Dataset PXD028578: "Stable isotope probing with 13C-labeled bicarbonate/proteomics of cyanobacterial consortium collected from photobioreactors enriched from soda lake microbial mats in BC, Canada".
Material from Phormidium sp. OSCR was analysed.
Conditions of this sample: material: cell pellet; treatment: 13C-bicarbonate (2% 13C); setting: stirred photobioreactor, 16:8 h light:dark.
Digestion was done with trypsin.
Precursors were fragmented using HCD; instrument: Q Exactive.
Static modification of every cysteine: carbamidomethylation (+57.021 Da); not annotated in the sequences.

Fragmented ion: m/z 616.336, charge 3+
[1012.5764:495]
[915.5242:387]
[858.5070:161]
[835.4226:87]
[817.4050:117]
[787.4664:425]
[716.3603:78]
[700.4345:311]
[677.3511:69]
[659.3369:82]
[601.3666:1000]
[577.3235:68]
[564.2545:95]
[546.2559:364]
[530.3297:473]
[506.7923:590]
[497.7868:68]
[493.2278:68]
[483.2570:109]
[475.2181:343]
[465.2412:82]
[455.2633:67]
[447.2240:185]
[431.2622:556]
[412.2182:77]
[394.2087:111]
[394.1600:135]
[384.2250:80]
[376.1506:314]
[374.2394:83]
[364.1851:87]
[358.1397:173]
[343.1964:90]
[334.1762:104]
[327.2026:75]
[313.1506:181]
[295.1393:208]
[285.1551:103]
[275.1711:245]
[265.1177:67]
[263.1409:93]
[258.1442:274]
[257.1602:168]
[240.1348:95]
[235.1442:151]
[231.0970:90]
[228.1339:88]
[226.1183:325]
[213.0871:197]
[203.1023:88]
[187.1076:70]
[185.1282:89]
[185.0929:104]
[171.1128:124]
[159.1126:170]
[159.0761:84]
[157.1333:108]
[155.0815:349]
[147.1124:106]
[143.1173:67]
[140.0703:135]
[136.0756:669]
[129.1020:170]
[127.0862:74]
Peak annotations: 127.0862: internal PG-CO; 129.1020: y1-H2O; 136.0756: immonium Y; 143.1173: internal VA-CO; 147.1124: y1; 155.0815: internal PG; 157.1333: internal AL-CO; 159.0761: internal GT; 159.1126: internal SV-CO; 171.1128: internal VA; 185.1282: internal AL; 187.1076: internal SV; 203.1023: a2; 213.0871: b2-H2O; 226.1183: internal PGA; 228.1339: internal VQ; 231.0970: b2; 235.1442: internal YV-CO; 257.1602: y2-H2O; 258.1442: y2-NH3; 263.1409: internal YV; 265.1177: internal TY; 275.1711: y2; 285.1551: internal GVQ; 313.1506: internal GTPG; 327.2026: internal VAVG; 334.1762: internal YVA; 343.1964: internal ALGT; 364.1851: internal TYV; 374.2394: y3; 376.1506: b3-H2O; 384.2250: internal VGVQ; 394.1600: b3; 412.2182: internal PGASV; 431.2622: y4; 475.2181: b4-H2O; 483.2570: internal PGASVA; 493.2278: b4; 497.7868: y11-H2O^2+; 506.7923: y11^2+; 530.3297: y5; 546.2559: b5-H2O; 601.3666: y6; 659.3369: b6-H2O; 677.3511: b6; 700.4345: y7; 716.3603: b7-H2O; 787.4664: y8; 817.4050: b8-H2O; 835.4226: b8; 858.5070: y9; 915.5242: y10; 1012.5764: y11
Possible identities:
1) ETYVALGTPGASVAVGVQK, probability 99%
Elemental formula: C82H135N21O27
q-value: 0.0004
Order not shown by the fragments: E1-T2, A5-L6, G7-T8